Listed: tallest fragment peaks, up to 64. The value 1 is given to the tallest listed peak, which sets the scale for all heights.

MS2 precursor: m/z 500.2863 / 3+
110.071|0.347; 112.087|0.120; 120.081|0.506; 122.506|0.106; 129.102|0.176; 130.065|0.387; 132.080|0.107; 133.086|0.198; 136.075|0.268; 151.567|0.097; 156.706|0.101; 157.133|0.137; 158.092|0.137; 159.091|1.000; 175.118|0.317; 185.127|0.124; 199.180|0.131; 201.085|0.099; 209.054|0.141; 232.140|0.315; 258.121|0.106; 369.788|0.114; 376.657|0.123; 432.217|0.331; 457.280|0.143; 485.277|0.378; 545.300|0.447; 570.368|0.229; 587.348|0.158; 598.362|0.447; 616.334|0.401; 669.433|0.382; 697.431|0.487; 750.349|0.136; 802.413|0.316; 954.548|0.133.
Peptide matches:
1. RGASLIVWAIAEGR (prob. 99%)
Mods: none
Molecular formula: C67H111N21O18
Calculated mass: 1497.8416 Da
Mass error: -3.0 ppm
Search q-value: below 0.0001
Protein's organism: Nitrospira moscoviensis
Neutral mass: 1497.837 Da
Peak annotations:
imm(W): 159.091
b7: 697.431
y5: 545.300
b6: 598.362
y6: 616.334
a7: 669.433
b5: 485.277
y4: 432.217
y1: 175.118
y7: 802.413
y2: 232.140
a6: 570.368
AI-CO internal: 157.133
y1-NH3: 158.092
b9: 954.548
AI internal: 185.127
imm(R-NH3): 112.087
WA internal: 258.121
AE internal: 201.085

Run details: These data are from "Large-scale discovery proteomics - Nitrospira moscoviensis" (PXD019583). Species sampled: Nitrospira moscoviensis. Sample conditions: run type: fraction series; strain: M-1; genome: NZ_CP011801.1; material: cells; medium: NOB mineral salts medium with nitrite; setting: membrane bioreactor, steady state; extract: soluble protein fraction, high pH reversed-phase fractionated; fraction: high pH fraction 8. Cleavage enzyme: trypsin. Tandem mass spectra were obtained on Q Exactive.